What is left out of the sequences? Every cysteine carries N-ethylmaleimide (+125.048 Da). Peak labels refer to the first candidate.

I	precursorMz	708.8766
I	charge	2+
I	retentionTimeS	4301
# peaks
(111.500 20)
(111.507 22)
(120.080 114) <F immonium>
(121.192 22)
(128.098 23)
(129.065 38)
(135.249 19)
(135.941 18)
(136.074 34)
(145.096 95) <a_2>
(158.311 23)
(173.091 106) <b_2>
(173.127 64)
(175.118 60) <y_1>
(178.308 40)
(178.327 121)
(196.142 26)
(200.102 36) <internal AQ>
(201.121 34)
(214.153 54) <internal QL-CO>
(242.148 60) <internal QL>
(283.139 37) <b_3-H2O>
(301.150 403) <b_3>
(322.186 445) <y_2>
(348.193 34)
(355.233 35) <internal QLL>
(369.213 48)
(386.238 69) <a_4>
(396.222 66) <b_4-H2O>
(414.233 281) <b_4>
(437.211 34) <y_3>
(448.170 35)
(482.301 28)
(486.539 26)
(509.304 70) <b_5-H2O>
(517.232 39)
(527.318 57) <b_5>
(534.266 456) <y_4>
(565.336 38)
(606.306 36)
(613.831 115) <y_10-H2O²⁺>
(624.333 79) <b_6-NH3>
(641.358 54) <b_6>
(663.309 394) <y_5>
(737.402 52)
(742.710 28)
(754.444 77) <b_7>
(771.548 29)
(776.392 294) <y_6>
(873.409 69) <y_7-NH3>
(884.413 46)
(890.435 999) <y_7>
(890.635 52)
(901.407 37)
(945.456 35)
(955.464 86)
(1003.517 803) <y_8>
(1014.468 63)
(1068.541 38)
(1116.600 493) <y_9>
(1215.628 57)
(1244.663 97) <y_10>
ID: TAQLLNIEPDFR [very high, 99%]
Calculated monoisotopic mass: 1415.7409 Da
Precursor mass error: -1.6 ppm
Bond coverage: 10 of 11
Observed mass: 1415.739 Da
Order not shown by the fragments: T1-A2

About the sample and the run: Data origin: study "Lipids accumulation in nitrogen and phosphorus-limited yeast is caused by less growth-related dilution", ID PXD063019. The study's record names Yarrowia lipolytica and Rhodotorula toruloides. Conditions of this sample: strain: IFO0880; material: cells; method: label-free data-dependent acquisition, Orbitrap Fusion Lumos. Proteolysis: trypsin. Tandem mass spectra were obtained by HCD.